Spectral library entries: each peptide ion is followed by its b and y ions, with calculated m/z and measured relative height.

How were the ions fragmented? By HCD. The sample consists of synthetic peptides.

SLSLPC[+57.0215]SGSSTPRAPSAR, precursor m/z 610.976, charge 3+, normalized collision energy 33
'175.119' '30' <y1>
'201.123' '110' <b2>
'288.155' '100' <b3>
'543.786' '20' <y11 2+>
'587.302' '90' <y12 2+>
'667.318' '120' <y13 2+>
'715.844' '1000' <y14 2+>
'772.386' '50' <y15 2+>
'815.902' '230' <y16 2+>

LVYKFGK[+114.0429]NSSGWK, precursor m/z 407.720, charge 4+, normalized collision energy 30
'147.113' '680' <y1>
'195.610' '20' <y3 2+>
'213.160' '500' <b2>
'239.126' '50' <y4 2+>
'282.642' '50' <y5 2+>
'333.192' '360' <y2>
'390.214' '960' <y3>
'460.733' '190' <y7 2+>
'477.246' '940' <y4>
'489.244' '110' <y8 2+>
'562.778' '340' <y9 2+>
'564.278' '760' <y5>
'626.825' '1000' <y10 2+>
'678.321' '680' <y6>
'708.357' '810' <y11 2+>
'920.458' '170' <y7>
'977.480' '220' <y8>
'1124.548' '270' <y9>

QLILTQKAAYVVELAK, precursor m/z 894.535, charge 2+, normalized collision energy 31
'147.113' '1000' <y1>
'218.150' '406' <y2>
'242.150' '626' <b2>
'331.234' '297' <y3>
'355.234' '583' <b3>
'460.277' '275' <y4>
'559.345' '154' <y5>
'615.366' '209' <b11 2+>
'658.413' '220' <y6>
'660.880' '165' <y12 2+>
'717.422' '187' <y13 2+>
'773.964' '132' <y14 2+>
'963.551' '406' <y9>
'1219.704' '308' <y11>
'1320.752' '417' <y12>
'1433.836' '286' <y13>

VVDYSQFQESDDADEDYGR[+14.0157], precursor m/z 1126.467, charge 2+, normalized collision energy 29
'199.144' '210' <b2>
'246.156' '230' <y2>
'314.171' '780' <b3>
'409.219' '690' <y3>
'477.234' '90' <b4>
'524.246' '270' <y4>
'564.266' '80' <b5>
'653.289' '300' <y5>
'692.325' '220' <b6>
'768.316' '260' <y6>
'839.353' '560' <y7>
'954.380' '360' <y8>
'1069.407' '340' <y9>
'1156.439' '1000' <y10>
'1285.481' '760' <y11>
'1413.540' '400' <y12>
'1560.609' '560' <y13>
'1688.667' '80' <y14>
'1775.699' '90' <y15>

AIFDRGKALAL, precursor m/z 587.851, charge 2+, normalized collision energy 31
'132.102' '310' <y1>
'185.128' '740' <b2>
'203.139' '460' <y2>
'316.223' '50' <y3>
'364.742' '60' <y7 2+>
'394.724' '70' <b7 2+>
'430.243' '400' <b8 2+>
'486.785' '550' <b9 2+>
'495.790' '140' <y9 2+>
'522.303' '310' <b10 2+>
'552.332' '60' <y10 2+>
'603.325' '60' <b5>
'788.441' '610' <b7>
'843.505' '60' <y8>
'859.478' '1000' <b8>
'972.562' '340' <b9>
'990.573' '380' <y9>

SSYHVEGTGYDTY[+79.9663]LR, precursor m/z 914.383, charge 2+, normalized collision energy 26
'175.119' '140' <y1>
'475.194' '690' <b4>
'574.262' '900' <b5>
'632.280' '290' <y4>
'703.305' '470' <b6>
'745.819' '1000' <y12 2+>
'747.307' '130' <y5>
'827.351' '640' <y13 2+>
'861.374' '130' <b8>
'967.392' '400' <y7>
'1068.440' '140' <y8>
'1125.461' '680' <y9>
'1196.485' '170' <b11>
'1254.504' '730' <y10>
'1353.572' '570' <y11>